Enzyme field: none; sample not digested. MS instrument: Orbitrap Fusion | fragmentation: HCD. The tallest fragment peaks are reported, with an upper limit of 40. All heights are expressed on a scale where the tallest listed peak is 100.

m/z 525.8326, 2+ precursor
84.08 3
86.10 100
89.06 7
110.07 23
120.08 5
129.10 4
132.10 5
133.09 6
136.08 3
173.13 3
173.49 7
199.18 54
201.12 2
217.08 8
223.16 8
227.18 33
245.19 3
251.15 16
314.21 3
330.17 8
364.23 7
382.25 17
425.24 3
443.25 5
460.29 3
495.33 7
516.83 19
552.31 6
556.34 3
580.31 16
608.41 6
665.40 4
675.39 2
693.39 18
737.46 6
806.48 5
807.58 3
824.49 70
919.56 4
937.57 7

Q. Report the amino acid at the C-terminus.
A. L/I, that is, leucine or isoleucine.

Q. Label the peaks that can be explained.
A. 86.10 (Imm-L/I), 110.07 (Imm-H), 132.10 (y1), 173.13 (internal LS-CO), 199.18 (a2), 201.12 (internal LS), 217.08 (internal SE), 223.16 (internal LH-CO), 227.18 (b2), 245.19 (y2), 251.15 (internal LH), 314.21 (b3), 330.17 (internal LSE), 364.23 (y3-H2O), 382.25 (y3), 425.24 (b4-H2O), 443.25 (b4), 460.29 (b8²⁺), 495.33 (y4), 516.83 (parent-H2O²⁺), 556.34 (b5), 608.41 (y5), 737.46 (y6), 806.48 (b7), 824.49 (y7), 919.56 (b8), 937.57 (y8)

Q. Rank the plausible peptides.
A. LLSEILHLL [0.99]

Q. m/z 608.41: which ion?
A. m/z 608.41 is labelled y5, which refers to the last 5 residues (ILHLL), charge 1+.

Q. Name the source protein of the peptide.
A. Eukaryotic translation initiation factor 4 gamma 3 (EIF4G3, O43432), residues 1355 to 1363.